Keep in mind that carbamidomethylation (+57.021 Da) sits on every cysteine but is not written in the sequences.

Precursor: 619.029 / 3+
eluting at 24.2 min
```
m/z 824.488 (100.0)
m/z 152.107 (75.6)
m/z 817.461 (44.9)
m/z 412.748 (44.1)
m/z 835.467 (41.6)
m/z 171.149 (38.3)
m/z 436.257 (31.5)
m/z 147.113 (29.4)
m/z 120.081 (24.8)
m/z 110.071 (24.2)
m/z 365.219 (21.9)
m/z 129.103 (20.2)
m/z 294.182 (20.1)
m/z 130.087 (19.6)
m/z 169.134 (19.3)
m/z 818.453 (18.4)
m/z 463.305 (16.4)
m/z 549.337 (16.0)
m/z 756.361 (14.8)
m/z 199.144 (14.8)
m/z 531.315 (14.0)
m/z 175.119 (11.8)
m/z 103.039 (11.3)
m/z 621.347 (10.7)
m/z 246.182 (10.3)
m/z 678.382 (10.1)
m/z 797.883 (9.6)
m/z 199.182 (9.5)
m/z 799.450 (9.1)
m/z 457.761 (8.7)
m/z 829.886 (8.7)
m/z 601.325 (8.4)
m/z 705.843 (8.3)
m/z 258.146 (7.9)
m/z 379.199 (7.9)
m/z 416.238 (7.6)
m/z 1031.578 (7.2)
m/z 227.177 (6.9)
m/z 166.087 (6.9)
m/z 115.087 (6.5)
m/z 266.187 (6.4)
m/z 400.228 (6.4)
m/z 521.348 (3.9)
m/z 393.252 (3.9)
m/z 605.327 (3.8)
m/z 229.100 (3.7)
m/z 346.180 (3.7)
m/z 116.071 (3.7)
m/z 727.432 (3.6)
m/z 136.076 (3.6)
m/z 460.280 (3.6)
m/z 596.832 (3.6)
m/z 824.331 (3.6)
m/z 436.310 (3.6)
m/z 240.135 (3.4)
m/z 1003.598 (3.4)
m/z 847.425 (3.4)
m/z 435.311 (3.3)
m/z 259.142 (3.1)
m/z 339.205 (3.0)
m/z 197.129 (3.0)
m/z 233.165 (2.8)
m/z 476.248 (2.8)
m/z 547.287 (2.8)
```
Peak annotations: 147.113 y1; 460.280 y4; 531.315 y5; 727.432 y6; 824.488 y7; 412.748 y7^2; 227.177 b2; 463.305 b4; 835.467 b8; 1031.578 b10; 129.103 y1-H2O; 130.087 y1-NH3; 258.146 y2-H2O; 817.461 b8-H2O; 457.761 b9-H2O^2; 199.182 a2; 435.311 a4; 1003.598 a10; 169.134 internal-PV-CO; 197.129 internal-PV; 266.187 internal-PK[+68.0262]-CO; 294.182 internal-PK[+68.0262]; 339.205 internal-K[+68.0262]AA; 365.219 internal-PK[+68.0262]A; 393.252 internal-VPK[+68.0262]; 436.257 internal-PK[+68.0262]AA; 549.337 internal-PK[+68.0262]AAI; 678.382 internal-PK[+68.0262]AAIE; 110.071 imm(H)
Peptide: LLVHPSTSPVPK[+68.0262]AAIEK - confident
Intensity explained: 60%
Backbone bonds with an ion: 8 of 16
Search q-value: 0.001
Protein: Periplasmic oligopeptide-binding protein OppA (oppA, P23843)
Observed mass: 1854.065 Da
Order taken from the database: V3-H4, P5-S8, P9-V10, A14-E16

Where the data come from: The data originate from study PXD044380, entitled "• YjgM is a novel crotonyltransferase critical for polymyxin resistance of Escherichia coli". Material from Escherichia coli was analysed. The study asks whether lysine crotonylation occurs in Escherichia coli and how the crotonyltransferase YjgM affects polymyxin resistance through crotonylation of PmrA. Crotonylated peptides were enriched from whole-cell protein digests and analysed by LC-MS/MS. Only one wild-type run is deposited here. Conditions of this sample: material: whole-cell protein; genotype: wild type; extract: crotonyl-lysine peptide enrichment. Enzymatic digestion was performed using trypsin. MS instrument: Q Exactive | fragmentation: HCD.